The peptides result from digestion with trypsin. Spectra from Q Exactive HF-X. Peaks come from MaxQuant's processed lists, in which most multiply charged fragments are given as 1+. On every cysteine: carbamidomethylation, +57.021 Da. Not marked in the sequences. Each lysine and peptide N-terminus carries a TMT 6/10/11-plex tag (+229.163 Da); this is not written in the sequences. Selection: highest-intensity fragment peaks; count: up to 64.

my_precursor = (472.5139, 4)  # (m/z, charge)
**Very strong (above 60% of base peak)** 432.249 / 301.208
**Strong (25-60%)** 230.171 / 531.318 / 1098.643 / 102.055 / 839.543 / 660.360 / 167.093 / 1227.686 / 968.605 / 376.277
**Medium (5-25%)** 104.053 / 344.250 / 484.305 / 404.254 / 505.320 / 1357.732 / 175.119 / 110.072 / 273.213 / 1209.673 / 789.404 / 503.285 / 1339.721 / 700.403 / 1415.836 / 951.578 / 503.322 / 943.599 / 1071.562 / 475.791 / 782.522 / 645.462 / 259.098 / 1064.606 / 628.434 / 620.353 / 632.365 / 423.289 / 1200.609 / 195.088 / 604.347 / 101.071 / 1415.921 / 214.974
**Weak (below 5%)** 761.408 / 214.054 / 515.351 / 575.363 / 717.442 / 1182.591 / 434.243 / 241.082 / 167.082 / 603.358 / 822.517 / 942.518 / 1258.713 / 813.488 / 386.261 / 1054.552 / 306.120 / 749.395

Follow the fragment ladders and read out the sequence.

Precursor record: m/z 472.5139 | charge 4+ | neutral mass 1886.026 Da.

For the y series, read from the C-terminus and start from water plus a proton (19.018):
y1 175.119: +156.101 = R
y3 645.462: +470.343 = a gap consistent with K(+229.16) + L/I
y4 782.522: +137.060 = H
y5 839.543: +57.021 = G
y7 1098.643: +259.100 = a gap consistent with C(+57.02) + V, or M + Q
y8 1227.686: +129.043 = E
Step from the final y ion to the whole peptide (MH+): 659.35 = unidentified residues

b series, N-terminal residue first, counted from a proton (1.007):
b1 301.208: +300.201 = A with the terminal +229.16
b2 432.249: +131.041 = M
b3 531.318: +99.069 = V
b4 660.360: +129.042 = E
b5 789.404: +129.044 = E

Partial sequence: AMVEE[259.100]GH[470.343]R.

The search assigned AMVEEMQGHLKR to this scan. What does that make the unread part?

MQ accounts for the 259.100 gap (calc. 259.099).
LK(tmt) accounts for the 470.343 gap (calc. 470.342).
The whole peptide comes to 1886.027 Da, against 1886.026 measured.

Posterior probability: 99%
Annotation: 101.07 (imm(Q)), 102.06 (imm(E)), 104.05 (imm(M)), 110.07 (imm(H)), 167.09 (GH-CO internal), 175.12 (y1), 195.09 (GH internal), 230.17 (intact tag), 273.21 (a1), 301.21 (b1), 404.25 (a2), 432.25 (b2), 475.79 (y6-NH3^2+), 484.31 (y6^2+), 503.32 (a3), 515.35 (y2-NH3), 531.32 (b3), 628.43 (y3-NH3), 632.37 (a4), 645.46 (y3), 660.36 (b4), 761.41 (a5), 782.52 (y4), 789.40 (b5), 822.52 (y5-NH3), 839.54 (y5), 1098.64 (y7), 1209.67 (y8-H2O), 1227.69 (y8)